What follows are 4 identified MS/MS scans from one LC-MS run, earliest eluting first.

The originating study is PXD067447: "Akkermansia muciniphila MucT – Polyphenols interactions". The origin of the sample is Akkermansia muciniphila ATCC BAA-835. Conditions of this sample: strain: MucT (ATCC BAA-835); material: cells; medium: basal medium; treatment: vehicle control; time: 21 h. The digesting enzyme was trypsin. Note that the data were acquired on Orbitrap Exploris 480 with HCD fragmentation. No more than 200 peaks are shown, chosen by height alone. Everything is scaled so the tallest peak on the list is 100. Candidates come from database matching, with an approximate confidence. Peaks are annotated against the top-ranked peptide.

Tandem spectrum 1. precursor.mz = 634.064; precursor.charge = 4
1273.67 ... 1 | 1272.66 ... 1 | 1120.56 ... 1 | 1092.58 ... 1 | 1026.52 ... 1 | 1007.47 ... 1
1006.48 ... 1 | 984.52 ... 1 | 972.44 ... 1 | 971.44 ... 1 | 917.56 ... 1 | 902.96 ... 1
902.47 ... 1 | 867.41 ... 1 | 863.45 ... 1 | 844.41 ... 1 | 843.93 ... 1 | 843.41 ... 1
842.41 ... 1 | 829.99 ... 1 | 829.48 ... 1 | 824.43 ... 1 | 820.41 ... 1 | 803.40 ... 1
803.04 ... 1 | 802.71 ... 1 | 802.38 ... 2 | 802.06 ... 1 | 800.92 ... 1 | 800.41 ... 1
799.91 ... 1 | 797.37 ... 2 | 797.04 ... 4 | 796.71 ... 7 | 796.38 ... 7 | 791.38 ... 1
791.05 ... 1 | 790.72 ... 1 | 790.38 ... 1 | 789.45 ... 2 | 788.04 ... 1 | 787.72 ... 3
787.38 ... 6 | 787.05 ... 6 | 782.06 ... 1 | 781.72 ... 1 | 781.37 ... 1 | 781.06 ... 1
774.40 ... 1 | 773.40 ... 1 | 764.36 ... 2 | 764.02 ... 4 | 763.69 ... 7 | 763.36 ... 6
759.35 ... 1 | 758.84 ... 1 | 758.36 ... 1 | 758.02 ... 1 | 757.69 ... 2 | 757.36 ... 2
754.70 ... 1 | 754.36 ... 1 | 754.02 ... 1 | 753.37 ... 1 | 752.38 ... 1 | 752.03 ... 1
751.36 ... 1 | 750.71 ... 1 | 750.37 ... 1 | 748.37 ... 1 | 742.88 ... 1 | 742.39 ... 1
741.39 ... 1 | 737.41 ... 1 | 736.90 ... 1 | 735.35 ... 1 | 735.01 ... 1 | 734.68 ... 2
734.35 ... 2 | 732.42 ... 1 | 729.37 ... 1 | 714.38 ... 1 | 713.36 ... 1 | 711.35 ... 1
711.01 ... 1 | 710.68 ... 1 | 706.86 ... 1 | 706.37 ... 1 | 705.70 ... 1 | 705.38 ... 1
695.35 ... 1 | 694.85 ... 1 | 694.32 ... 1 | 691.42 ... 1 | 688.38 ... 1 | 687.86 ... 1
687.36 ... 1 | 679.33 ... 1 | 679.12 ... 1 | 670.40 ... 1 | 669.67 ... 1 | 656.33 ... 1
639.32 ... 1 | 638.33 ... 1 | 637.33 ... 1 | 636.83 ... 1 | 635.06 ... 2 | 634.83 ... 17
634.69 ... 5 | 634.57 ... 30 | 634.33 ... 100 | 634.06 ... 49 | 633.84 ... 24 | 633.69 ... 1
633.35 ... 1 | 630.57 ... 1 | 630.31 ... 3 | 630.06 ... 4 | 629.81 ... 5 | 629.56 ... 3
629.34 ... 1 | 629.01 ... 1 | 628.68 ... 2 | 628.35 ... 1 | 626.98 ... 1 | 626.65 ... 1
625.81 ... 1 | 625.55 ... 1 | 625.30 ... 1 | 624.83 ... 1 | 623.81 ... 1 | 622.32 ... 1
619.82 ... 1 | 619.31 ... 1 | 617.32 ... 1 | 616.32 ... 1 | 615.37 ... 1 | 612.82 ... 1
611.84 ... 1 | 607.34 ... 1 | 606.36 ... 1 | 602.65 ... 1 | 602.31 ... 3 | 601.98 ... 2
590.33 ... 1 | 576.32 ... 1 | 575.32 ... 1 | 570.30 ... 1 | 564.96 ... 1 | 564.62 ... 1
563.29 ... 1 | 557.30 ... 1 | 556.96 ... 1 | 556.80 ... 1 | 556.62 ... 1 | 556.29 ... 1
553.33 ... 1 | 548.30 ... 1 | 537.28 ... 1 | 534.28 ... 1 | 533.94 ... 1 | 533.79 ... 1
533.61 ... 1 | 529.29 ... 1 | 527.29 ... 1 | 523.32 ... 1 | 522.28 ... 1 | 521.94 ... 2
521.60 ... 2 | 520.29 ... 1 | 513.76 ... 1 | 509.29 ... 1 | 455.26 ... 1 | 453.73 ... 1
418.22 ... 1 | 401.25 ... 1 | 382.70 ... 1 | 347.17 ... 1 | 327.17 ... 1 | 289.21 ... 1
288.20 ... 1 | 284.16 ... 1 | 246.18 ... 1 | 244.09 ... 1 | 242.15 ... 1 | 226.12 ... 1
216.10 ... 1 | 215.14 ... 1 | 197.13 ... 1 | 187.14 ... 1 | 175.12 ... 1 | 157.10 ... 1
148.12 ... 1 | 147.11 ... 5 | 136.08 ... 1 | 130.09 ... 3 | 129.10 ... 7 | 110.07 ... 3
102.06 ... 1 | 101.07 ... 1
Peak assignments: y1 +K (147.11), y2 +V (246.18), y7++ (401.25), y9++ +SE (509.29), y11++ +EE (638.33), y13+++ +MR (521.60), y14+++ +E (564.62), y16+++ +GE (626.65), y17+++ +E (669.67), y19+++ +IE (750.37), y20+++ +R (802.38), b4 (527.29), b5 +E (656.33), b6 +G (713.36), b7 +E (842.41), b8 +E (971.44), b11++ +MRE (694.32), b12++ +E (758.84), b17+++ (710.68), b18+++ +A (734.35), b19+++ +S (763.36), b20+++ +V (796.38), y1-H2O (129.10), y1-NH3 (130.09), y13-NH3++ (773.40), b6-H2O (695.35), a1 (101.07), prec-H2O++++ (629.56), prec-NH3++++ (629.81), prec++++ (634.06), imm E (102.06), y1 iso1 (148.12), y13+++ iso1 (521.94), prec-NH3++++ iso1 (630.06), prec-NH3++++ iso2 (630.31), b17+++ iso1 (711.01), b17+++ iso2 (711.35), b18+++ iso1 (734.68), b18+++ iso2 (735.01), b18+++ iso3 (735.35), b19+++ iso1 (763.69), b19+++ iso2 (764.02), b19+++ iso3 (764.36), b20+++ iso1 (796.71), b20+++ iso2 (797.04), b20+++ iso3 (797.37), y20+++ iso1 (802.71), b8 iso1 (972.44)
Sequence: QRIEEGEEMREESERQLASVK, 0.99
Formula: C102H173N33O40S | Monoisotopic mass: 2532.2238 Da | Protein match: ATP synthase subunit b (atpF, B2UNX8) | Measured neutral mass: 2532.227 Da

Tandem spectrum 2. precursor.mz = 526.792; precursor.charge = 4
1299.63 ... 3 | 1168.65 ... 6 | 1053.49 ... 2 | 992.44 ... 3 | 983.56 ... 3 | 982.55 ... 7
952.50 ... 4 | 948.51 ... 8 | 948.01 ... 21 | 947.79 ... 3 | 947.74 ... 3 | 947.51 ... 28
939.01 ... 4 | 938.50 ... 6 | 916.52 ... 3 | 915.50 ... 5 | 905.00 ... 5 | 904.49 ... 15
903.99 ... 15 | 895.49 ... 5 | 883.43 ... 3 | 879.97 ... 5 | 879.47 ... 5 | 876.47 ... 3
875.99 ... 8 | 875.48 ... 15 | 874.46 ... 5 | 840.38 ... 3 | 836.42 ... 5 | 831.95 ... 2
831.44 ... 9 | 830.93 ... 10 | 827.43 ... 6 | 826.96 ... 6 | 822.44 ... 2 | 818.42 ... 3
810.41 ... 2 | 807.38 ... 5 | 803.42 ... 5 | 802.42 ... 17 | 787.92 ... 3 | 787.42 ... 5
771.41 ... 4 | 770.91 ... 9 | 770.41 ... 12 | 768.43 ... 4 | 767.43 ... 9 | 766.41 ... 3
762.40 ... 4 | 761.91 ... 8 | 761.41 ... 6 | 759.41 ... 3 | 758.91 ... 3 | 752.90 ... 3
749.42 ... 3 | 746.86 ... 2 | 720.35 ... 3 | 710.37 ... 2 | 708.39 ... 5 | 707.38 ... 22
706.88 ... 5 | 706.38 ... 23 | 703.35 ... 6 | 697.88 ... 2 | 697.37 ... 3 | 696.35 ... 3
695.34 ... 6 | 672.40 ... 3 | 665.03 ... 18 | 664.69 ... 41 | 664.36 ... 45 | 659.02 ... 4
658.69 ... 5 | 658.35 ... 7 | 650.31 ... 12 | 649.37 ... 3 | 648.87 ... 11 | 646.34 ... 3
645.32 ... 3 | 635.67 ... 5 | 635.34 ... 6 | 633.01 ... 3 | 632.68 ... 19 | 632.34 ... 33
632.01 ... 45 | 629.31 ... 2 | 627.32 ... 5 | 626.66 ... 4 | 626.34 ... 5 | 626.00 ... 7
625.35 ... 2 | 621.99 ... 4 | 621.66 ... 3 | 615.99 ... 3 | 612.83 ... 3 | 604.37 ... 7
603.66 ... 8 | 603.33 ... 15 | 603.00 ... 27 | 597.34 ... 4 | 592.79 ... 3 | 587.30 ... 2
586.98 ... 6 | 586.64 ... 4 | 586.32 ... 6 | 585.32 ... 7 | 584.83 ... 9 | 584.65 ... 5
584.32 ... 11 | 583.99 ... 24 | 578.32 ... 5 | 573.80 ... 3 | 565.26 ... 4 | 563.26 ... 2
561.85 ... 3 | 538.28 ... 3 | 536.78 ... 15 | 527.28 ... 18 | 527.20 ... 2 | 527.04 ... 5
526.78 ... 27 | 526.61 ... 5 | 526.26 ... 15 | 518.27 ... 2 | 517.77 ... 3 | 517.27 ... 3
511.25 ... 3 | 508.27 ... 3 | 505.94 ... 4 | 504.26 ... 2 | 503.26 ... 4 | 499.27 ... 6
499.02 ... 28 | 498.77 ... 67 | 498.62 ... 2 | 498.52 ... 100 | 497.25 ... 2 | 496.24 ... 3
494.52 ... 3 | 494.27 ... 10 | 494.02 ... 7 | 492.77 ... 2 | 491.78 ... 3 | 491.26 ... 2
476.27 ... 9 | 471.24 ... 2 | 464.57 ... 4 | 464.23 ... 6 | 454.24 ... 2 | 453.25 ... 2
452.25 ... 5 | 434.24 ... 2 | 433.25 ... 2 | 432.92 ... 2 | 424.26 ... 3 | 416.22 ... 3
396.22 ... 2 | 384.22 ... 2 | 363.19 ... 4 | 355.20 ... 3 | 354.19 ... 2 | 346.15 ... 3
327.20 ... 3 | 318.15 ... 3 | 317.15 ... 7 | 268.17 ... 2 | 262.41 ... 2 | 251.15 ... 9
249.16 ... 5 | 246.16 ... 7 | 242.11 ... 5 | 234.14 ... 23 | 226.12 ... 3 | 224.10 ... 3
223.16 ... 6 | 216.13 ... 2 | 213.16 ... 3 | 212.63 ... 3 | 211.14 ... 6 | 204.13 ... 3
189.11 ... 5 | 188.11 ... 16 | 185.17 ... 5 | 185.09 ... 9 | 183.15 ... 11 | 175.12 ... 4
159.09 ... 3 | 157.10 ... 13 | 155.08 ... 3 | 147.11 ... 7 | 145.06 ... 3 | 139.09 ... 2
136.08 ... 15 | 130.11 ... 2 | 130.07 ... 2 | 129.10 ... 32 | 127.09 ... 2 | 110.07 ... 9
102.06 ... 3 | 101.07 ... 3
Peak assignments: y1 +K (147.11), y2 +S (234.14), y3 +E (363.19), y4 +L (476.27), y5 +K (604.37), y6 +Y (767.43), y6++ (384.22), y8 +SK (982.55), y8++ (491.78), y9 +W (1168.65), y10++ +K (648.87), y10+++ (432.92), y11++ +D (706.38), y12++ +Q (770.41), y13++ +I (826.96), y14++ +P (875.48), y14+++ (583.99), y15++ +G (903.99), y15+++ (603.00), y16++ +S (947.51), y16+++ (632.01), y17+++ +P (664.36), y17++++ (498.52), b2 +IP (211.14), b4 +SG (355.20), b5 +P (452.25), y1-H2O (129.10), y2-H2O (216.13), y6-H2O (749.42), y11-H2O++ (697.37), y12-H2O++ (761.41), y12-NH3++ (761.91), y16-H2O++ (938.50), b5-H2O (434.24), a2 (183.15), a4 (327.20), a5 (424.26), int. GP-CO (127.09), int. SG (145.06), int. GP (155.08), int. PS-CO (157.10), int. PS (185.09), int. PSG-H2O (224.10), int. PSG (242.11), int. GPI (268.17), int. GPIQ (396.22), imm Q (101.07), imm E (102.06), imm Y (136.08), imm W (159.09), y1-H2O iso1 (130.11), y10+++ iso1 (433.25), b5 iso1 (453.25), y17++++ iso1 (498.77), y17++++ iso2 (499.02), y17++++ iso3 (499.27), y14+++ iso1 (584.32), y14+++ iso2 (584.65), y15+++ iso1 (603.33), y15+++ iso2 (603.66), y16+++ iso1 (632.34), y16+++ iso2 (632.68), y16+++ iso3 (633.01), y10++ iso1 (649.37), y17+++ iso1 (664.69), y17+++ iso2 (665.03), y11-H2O++ iso1 (697.88), y11++ iso1 (706.88), y6 iso1 (768.43), y12++ iso1 (770.91), y12++ iso2 (771.41), y14++ iso1 (875.99), y15++ iso1 (904.49), y15++ iso2 (905.00), y16-H2O++ iso1 (939.01), y16++ iso1 (948.01), y16++ iso2 (948.51), y8 iso1 (983.56)
Sequence: IPSGPIQDKWSKYKLESK, 0.99
Formula: C97H154N24O28 | Monoisotopic mass: 2103.1364 Da | Protein match: succinate dehydrogenase (Amuc_0985, B2UQS9) | Measured neutral mass: 2103.139 Da

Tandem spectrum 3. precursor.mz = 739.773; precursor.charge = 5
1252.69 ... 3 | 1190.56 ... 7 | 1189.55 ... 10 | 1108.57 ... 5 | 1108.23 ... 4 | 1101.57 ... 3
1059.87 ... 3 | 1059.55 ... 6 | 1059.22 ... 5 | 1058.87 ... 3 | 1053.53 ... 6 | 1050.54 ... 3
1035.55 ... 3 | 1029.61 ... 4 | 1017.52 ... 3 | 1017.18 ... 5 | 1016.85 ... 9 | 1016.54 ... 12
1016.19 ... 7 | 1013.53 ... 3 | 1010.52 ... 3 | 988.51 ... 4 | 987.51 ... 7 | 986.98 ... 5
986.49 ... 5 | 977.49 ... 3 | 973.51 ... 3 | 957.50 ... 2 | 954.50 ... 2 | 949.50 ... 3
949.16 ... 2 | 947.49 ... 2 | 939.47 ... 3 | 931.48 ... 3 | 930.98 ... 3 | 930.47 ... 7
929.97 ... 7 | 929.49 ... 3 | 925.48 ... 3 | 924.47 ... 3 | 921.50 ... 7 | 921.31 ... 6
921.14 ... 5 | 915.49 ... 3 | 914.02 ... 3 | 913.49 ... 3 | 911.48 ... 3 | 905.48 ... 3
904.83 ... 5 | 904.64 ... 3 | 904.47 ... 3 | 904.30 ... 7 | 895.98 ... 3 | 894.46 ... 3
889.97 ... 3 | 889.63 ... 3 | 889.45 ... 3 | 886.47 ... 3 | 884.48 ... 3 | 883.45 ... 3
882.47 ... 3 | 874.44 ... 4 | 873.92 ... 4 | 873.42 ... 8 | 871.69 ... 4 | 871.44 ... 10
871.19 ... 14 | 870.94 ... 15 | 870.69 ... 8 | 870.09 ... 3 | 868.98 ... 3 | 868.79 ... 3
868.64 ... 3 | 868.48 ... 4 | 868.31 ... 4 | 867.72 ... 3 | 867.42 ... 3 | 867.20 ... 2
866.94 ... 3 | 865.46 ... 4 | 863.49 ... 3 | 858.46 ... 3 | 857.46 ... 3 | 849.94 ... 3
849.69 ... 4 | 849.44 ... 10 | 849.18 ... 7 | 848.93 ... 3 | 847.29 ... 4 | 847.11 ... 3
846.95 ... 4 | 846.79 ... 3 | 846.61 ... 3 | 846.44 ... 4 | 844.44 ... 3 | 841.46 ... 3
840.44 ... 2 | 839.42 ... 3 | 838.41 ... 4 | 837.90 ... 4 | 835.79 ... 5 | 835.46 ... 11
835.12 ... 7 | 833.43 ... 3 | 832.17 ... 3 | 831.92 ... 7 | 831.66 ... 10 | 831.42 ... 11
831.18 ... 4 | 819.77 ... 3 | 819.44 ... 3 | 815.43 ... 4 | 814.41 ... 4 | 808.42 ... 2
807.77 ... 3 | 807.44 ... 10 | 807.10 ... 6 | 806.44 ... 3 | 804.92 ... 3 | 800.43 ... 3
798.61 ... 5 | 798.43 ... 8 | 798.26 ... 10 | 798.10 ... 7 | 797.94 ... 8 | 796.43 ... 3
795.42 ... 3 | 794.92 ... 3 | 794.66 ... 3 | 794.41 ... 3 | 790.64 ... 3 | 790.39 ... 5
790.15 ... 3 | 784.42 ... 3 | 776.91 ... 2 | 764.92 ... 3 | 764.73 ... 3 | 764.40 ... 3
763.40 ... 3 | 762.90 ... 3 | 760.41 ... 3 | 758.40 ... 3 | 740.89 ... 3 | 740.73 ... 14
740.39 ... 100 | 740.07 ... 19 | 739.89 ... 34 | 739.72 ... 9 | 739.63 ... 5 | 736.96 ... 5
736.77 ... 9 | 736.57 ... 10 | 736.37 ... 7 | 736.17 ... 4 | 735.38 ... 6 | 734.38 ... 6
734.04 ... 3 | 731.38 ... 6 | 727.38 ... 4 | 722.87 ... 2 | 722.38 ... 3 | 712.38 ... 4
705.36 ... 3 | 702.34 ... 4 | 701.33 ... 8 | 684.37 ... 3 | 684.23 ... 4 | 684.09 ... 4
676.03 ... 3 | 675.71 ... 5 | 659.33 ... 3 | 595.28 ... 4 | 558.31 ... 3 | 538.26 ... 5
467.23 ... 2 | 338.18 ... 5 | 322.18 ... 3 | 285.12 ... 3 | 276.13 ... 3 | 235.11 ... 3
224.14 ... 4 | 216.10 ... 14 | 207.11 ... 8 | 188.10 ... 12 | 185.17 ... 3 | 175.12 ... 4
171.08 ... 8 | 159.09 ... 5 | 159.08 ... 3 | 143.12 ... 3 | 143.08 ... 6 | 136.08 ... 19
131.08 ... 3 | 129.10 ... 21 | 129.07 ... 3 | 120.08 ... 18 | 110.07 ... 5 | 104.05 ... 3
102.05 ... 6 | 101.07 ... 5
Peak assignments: y1 +R (175.12), y2 +Y (338.18), y3 +E (467.23), y4 +A (538.26), y5 +Y (701.33), y6 +L (814.41), y9 +PDY (1189.55), y9++ (595.28), y10++ +K (659.33), y13++ +GHY (837.90), y14++ +A (873.42), y15++ +L (929.97), y16++ +I (986.49), y17++ +K (1050.54), y18+++ +T (734.38), y26+++ (1016.19), y27+++ +Q (1058.87), b2 +NT (216.10), y16-H2O++ (977.49), b3-H2O (285.12), a2 (188.10), prec-H2O^5 (736.17), prec-NH3^5 (736.37), imm Q (101.07), imm E (102.05), imm M (104.05), imm H (110.07), imm F (120.08), imm Y (136.08), y15++ iso1 (930.47), y15++ iso2 (930.98), y15++ iso3 (931.48), y26+++ iso1 (1016.54), y9 iso1 (1190.56)
Sequence: NTSAFQSDAMKELATKILAGHYKPDYLYAEYR, 0.90
Formula: C167H252N42O51S | Monoisotopic mass: 3693.8137 Da | Protein match: Peptidase M60 domain-containing protein (Amuc_0627, B2UPI7) | Measured neutral mass: 3693.829 Da

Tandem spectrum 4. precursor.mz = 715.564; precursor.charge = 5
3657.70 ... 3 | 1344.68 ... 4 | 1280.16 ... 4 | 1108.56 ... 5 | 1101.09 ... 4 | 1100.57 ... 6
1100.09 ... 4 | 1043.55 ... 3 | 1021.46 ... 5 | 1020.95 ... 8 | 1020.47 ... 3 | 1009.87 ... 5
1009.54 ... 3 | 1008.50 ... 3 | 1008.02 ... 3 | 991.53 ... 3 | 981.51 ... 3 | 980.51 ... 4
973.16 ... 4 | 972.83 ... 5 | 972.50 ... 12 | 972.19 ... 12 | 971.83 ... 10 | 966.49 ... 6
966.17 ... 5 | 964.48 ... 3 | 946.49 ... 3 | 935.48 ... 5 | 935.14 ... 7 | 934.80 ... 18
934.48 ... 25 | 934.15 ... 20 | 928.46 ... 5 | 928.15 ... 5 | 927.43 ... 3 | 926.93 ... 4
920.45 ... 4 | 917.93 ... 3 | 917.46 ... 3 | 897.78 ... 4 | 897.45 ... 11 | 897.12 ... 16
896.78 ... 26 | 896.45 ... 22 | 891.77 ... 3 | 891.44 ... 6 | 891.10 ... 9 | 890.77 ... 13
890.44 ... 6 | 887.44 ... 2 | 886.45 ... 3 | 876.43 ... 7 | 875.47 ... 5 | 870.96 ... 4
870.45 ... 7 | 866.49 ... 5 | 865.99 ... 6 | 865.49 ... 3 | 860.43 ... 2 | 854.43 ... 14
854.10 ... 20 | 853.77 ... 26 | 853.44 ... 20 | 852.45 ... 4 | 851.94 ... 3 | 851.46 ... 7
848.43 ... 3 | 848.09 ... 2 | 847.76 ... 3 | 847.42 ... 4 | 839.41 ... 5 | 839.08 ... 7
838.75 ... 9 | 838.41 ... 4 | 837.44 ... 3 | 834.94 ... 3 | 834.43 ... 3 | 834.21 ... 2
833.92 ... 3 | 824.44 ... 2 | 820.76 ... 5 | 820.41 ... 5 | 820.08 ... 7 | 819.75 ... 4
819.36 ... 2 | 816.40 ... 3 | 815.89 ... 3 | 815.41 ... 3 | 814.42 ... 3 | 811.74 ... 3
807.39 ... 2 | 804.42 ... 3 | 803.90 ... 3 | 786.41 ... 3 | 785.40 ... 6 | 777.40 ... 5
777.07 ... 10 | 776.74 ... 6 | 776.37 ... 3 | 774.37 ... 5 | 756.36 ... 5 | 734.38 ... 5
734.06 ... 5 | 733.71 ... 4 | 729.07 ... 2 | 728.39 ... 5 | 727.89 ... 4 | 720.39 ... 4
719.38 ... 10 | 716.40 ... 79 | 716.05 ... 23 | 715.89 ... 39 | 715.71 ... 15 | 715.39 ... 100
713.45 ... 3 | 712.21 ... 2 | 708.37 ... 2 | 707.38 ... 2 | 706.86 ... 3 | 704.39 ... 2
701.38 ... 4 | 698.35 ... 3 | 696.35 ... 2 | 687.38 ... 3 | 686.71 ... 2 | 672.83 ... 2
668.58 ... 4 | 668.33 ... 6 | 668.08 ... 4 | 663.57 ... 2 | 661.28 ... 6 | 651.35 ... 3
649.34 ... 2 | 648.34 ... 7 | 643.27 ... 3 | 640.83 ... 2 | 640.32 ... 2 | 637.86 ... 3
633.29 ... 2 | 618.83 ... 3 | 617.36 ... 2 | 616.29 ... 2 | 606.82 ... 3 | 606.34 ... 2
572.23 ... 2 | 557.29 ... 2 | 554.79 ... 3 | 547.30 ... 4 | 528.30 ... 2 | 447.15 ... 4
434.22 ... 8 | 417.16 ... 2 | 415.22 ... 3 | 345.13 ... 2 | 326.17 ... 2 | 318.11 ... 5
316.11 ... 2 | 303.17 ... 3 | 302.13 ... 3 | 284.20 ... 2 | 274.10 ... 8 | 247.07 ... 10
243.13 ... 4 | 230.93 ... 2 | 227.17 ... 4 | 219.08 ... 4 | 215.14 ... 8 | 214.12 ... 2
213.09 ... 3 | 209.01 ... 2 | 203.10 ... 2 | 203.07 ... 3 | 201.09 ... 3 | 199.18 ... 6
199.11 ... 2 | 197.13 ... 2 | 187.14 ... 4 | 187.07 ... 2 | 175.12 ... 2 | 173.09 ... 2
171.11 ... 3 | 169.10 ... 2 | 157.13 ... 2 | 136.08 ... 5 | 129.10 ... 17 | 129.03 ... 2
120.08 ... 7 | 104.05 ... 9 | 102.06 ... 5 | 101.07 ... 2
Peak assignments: y6 (617.36), y7 +S (704.39), y8 +F (851.46), y9 +E (980.51), y10 +Q (1108.56), y10++ (554.79), y11++ +K (618.83), y13++ +FA (727.89), y14++ +D (785.40), y16++ +AV (870.45), y20++ (1100.09), y20+++ (733.71), y21+++ +E (776.74), y22+++ +E (819.75), y23+++ +T (853.44), y24+++ +E (896.45), y25+++ +L (934.15), y26+++ +L (971.83), y27+++ +L (1009.54), b2 +MD (247.07), b3 +A (318.11), b4 +E (447.15), b6 +TL (661.28), b7 +L (774.37), b16++ (917.93), y1-H2O (129.10), y7-NH3 (687.38), y8-NH3 (834.43), y13-NH3++ (719.38), b6-H2O (643.27), b7-H2O (756.36), a2 (219.08), a6 (633.29), int. AET (302.13), int. DAE (316.11), int. AETL (415.22), imm Q (101.07), imm E (102.06), imm M (104.05), imm F (120.08), y13++ iso1 (728.39), y21+++ iso1 (777.07), y21+++ iso2 (777.40), y22+++ iso1 (820.08), y22+++ iso2 (820.41), y8 iso1 (852.45), y16++ iso1 (870.96), y24+++ iso1 (896.78), y24+++ iso2 (897.12), y24+++ iso3 (897.45), y25+++ iso1 (934.48), y9 iso1 (981.51), y27+++ iso1 (1009.87)
Sequence: MDAETLLLETEESMLKAVDFAKQEFSGVRTGK, 0.99
Formula: C155H253N39O53S2 | Monoisotopic mass: 3572.7742 Da | Protein match: Ribosome-recycling factor (frr, B2UKL9) | Measured neutral mass: 3572.784 Da